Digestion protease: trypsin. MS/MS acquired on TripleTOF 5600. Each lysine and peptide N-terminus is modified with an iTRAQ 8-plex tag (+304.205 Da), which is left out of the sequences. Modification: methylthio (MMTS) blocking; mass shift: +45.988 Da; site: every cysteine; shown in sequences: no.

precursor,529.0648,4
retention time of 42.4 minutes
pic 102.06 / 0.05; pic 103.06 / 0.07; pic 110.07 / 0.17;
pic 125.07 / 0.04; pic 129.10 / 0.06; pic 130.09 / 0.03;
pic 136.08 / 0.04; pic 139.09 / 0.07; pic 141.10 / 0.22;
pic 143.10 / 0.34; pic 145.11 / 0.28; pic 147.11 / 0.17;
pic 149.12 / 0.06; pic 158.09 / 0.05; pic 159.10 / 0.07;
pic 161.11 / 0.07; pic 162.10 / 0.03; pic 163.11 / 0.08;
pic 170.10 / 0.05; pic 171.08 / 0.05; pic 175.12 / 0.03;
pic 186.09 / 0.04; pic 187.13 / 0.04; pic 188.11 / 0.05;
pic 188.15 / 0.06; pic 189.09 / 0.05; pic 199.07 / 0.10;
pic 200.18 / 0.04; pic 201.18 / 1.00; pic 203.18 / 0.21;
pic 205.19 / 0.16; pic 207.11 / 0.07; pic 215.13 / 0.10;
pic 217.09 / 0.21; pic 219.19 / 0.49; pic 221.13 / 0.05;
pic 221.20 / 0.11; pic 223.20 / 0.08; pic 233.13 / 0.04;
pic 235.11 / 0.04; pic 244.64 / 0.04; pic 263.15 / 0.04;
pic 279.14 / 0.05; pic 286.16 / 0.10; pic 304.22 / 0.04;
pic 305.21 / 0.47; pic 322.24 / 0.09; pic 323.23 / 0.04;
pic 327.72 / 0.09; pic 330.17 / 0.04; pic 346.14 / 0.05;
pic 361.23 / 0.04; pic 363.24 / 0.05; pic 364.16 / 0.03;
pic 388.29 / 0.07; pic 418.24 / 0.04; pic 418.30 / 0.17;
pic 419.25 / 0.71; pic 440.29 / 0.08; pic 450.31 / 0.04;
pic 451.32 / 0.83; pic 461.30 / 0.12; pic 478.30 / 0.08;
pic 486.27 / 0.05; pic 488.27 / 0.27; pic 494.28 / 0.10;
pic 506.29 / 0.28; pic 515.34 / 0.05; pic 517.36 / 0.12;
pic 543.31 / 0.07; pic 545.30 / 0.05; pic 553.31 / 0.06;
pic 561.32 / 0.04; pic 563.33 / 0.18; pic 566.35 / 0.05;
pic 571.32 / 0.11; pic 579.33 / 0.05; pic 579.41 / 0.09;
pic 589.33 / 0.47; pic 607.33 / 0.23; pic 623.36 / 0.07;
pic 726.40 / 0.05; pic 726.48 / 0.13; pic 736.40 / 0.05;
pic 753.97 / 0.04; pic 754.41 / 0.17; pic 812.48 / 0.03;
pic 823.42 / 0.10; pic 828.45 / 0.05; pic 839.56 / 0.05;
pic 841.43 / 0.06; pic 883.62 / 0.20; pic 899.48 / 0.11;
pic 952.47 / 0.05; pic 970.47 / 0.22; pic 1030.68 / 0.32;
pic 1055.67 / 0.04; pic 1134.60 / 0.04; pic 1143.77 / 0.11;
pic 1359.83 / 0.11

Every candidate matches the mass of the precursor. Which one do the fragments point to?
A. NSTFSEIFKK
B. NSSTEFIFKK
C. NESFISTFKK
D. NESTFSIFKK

A fits best. b and y ions with a match: 12 for A, 8 for B, 4 for C and 6 for D.

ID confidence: high, 99%
Peak identities:
tag ion	305.21
b1	419.25
y1	451.32
a2	478.30
b2-H2O	488.27
b2	506.29
a3	579.33
b3-H2O	589.33
b3	607.33
a4	726.40
b4-H2O	736.40
y7 2+	753.97
b4	754.41
b5-H2O	823.42
b5	841.43
y2	883.62
b6-H2O	952.47
b6	970.47
y3	1030.68
y4	1143.77
y6	1359.83